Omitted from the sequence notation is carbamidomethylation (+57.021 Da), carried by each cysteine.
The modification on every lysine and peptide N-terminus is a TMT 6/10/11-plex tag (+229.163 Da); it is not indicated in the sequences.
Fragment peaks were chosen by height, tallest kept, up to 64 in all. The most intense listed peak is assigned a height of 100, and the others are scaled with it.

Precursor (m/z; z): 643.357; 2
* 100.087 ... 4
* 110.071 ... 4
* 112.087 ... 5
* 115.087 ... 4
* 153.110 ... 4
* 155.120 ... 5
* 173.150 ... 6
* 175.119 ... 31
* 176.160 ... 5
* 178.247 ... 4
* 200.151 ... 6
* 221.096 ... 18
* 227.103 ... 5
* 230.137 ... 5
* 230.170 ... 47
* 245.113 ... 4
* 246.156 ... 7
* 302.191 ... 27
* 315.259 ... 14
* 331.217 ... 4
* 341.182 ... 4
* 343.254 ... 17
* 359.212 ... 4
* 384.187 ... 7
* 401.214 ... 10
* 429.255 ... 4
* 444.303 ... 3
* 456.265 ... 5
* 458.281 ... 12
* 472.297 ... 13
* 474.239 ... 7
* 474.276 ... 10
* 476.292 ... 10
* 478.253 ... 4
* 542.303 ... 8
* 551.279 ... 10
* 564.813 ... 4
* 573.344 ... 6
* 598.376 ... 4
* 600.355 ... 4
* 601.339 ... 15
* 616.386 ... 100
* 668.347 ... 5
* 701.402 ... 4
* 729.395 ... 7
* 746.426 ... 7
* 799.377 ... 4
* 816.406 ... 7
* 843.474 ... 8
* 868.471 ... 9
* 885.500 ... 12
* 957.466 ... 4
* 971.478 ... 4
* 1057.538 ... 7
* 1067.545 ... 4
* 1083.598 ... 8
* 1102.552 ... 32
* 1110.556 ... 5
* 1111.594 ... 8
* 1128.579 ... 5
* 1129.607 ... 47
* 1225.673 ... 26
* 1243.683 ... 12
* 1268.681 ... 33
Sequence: LEEQRPER
Reliability: near certain, 99%
Chemical formula: C51[13C]4H93N16[15N]O18 | Monoisotopic mass: 1284.6989 Da | Share of listed intensity explained: 30% | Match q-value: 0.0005
Peak identities: 175.119 y1; 401.214 y3; 343.254 b1; 472.297 b2; 601.339 b3; 729.395 b4; 885.500 b5; 1111.594 b7; 384.187 y3-NH3; 668.347 y5-NH3; 868.471 b5-NH3; 315.259 a1; 444.303 a2; 573.344 a3; 701.402 a4; 1083.598 a7; 112.087 immonium R-NH3; 230.170 whole tag

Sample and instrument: The analysed material came from Homo sapiens. Sample details: material: secretome (cell culture supernatant). The protease here was trypsin. Source instrument: Q Exactive.